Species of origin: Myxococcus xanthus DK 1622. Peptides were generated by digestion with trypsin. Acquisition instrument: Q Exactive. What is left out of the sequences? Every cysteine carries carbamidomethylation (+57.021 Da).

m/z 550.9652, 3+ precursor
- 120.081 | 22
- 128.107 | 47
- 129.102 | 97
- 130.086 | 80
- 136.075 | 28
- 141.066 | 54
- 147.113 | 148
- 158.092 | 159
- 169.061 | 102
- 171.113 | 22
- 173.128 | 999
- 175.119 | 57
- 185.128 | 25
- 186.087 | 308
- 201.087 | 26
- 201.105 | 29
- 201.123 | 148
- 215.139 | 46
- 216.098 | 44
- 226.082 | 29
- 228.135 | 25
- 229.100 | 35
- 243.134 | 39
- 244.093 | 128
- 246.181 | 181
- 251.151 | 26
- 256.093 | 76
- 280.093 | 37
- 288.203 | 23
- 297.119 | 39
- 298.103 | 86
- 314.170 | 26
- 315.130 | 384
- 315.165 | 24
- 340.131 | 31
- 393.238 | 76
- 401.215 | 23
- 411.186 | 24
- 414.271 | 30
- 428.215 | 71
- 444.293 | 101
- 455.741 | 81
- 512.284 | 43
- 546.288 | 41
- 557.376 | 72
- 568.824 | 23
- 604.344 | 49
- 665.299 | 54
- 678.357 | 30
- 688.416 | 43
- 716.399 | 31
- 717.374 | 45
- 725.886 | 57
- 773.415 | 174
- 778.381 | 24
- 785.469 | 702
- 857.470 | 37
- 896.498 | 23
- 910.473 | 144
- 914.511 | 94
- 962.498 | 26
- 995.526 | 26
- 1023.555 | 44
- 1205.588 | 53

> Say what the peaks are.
[(147.11, "y1"), (246.18, "y2"), (546.29, "y5"), (716.40, "y7"), (773.42, "y8"), (910.47, "y9"), (455.74, "y9^2+"), (1023.56, "y10"), (512.28, "y10^2+"), (568.82, "y11^2+"), (604.34, "y12^2+"), (725.89, "y14^2+"), (201.12, "b2"), (315.17, "b3"), (129.10, "y1-18"), (130.09, "y1-17"), (717.37, "y14-17^2+"), (173.13, "a2"), (228.14, "int GGI"), (314.17, "int EAL"), (428.22, "int LNEA")]

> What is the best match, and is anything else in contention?
- SLNEALLHGGIANDVK (99%)
Further peaks fit a co-eluting peptide: NAEPMLGVIR [z=2] - y1 175.12, b2 186.09, y2 288.20, b3 315.13, y4 444.29, y5 557.38, y6 688.42, y7 785.47, y8 914.51